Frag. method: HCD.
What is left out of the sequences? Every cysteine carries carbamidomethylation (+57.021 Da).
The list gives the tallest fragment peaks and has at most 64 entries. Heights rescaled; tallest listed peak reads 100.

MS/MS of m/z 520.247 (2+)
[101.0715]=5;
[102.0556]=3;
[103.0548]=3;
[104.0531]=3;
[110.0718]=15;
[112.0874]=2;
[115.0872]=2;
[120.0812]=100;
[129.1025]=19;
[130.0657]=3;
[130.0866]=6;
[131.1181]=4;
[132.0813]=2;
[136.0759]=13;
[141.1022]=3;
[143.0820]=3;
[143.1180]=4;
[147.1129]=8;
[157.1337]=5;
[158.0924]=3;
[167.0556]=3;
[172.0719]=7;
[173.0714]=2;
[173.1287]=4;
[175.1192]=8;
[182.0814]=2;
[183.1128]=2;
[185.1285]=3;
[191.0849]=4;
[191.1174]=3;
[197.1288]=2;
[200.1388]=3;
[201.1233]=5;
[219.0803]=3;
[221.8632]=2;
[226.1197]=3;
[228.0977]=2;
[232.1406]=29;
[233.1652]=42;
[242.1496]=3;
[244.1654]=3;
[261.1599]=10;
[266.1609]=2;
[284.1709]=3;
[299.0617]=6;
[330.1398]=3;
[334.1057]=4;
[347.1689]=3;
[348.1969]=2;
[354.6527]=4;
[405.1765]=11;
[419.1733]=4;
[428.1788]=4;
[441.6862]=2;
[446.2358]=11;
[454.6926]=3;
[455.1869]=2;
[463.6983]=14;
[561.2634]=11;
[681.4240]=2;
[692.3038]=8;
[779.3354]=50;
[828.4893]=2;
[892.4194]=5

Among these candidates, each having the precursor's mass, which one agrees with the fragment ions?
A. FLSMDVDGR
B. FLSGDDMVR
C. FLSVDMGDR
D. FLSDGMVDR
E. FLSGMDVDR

A

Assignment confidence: 99%
Explained peaks: y1 175.1192; y2 232.1406; y3 347.1689; y4 446.2358; y5 561.2634; y6 692.3038; y7 779.3354; y8 892.4194; b2 261.1599; y1-NH3 158.0924; y3-NH3 330.1398; a2 233.1652; LS-CO internal 173.1287; LS-H2O internal 183.1128; SM-CO internal 191.0849; LS internal 201.1233; SM internal 219.0803; SMD internal 334.1057; Imm-M 104.0531; Imm-R-NH3 112.0874; Imm-F 120.0812